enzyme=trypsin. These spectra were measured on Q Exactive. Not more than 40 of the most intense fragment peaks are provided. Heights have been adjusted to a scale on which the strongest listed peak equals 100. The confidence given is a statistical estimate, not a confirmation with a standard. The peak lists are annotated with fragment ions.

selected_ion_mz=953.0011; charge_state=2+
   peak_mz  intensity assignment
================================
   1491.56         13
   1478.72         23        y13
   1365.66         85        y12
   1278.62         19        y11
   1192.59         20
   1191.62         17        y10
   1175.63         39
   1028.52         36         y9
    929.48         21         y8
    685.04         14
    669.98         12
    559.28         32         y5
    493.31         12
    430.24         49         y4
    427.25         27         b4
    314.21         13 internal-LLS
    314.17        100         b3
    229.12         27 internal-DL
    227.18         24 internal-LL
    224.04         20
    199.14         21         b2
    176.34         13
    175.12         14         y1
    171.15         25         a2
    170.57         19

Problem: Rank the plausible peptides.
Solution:
- VVDLLSSYVELQEPASR - 0.99